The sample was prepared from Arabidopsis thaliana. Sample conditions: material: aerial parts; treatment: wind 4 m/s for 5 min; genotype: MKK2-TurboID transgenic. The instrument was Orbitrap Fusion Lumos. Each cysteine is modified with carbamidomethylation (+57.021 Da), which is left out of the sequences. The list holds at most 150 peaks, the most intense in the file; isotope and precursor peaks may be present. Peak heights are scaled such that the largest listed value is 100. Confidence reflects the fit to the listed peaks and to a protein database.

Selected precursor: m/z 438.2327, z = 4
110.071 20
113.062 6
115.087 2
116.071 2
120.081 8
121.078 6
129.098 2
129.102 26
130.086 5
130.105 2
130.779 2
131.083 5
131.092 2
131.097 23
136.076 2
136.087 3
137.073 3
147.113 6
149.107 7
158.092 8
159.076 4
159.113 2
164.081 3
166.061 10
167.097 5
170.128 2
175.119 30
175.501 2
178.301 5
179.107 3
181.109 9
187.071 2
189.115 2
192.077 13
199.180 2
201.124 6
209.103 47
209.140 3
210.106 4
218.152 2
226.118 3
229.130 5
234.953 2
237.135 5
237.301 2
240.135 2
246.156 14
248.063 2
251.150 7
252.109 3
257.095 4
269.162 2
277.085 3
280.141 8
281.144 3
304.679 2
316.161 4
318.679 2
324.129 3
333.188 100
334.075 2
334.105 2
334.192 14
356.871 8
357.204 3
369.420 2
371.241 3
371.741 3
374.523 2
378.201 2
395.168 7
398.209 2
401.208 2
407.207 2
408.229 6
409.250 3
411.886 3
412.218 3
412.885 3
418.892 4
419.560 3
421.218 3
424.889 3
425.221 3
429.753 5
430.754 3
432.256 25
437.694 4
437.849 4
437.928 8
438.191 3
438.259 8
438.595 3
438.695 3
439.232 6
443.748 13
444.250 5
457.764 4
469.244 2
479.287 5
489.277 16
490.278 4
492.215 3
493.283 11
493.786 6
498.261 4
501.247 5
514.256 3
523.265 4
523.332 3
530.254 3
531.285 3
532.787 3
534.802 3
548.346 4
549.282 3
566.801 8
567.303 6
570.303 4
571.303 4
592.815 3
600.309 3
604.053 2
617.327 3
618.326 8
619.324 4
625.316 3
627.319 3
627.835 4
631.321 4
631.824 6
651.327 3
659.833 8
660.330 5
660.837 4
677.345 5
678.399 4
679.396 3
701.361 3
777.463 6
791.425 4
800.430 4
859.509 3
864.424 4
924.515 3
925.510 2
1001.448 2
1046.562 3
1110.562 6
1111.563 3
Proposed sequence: AHADKLLHVM[Oxidation]EGVSAR
Match confidence: almost certain
PTMs: oxidation on M10
Calculated monoisotopic mass: 1748.8992 Da
Mass error: +1.4 ppm
Residues the ladder does not order: A1-H2
Fragment annotation: 110.071 Imm-H; 131.083 internal-SA-CO; 158.092 y1-NH3; 159.076 internal-SA; 167.097 y3++; 175.119 y1; 181.109 a2; 187.071 internal-AD; 209.103 b2; 209.140 internal-HV-CO; 210.106 b2 isotope; 229.130 y2-NH3; 237.135 internal-HV; 246.156 y2; 251.150 internal-LH; 277.085 internal-M[Oxidation]E; 280.141 b3; 281.144 b3 isotope; 316.161 y3-NH3; 318.679 b6++; 324.129 internal-HAD; 333.188 y3; 334.105 internal-M[Oxidation]EG; 334.192 y3 isotope; 378.201 b10+++; 395.168 b4; 421.218 b11+++; 432.256 y4; 443.748 b8++; 444.250 b8++ isotope; 469.244 y9-CH4SO++; 489.277 y5; 490.278 y5 isotope; 493.283 b9++; 493.786 b9++ isotope; 501.247 y9++; 523.265 b5; 566.801 b10++; 567.303 b10++ isotope; 600.309 y6-H2O; 618.326 y6; 619.324 y6 isotope; 631.321 b11++; 631.824 b11++ isotope; 651.327 b12-NH3++; 659.833 b12++; 660.330 b12++ isotope; 660.837 b12++ 2nd isotope; 701.361 y7-CH4SO; 800.430 y8-CH4SO; 864.424 y8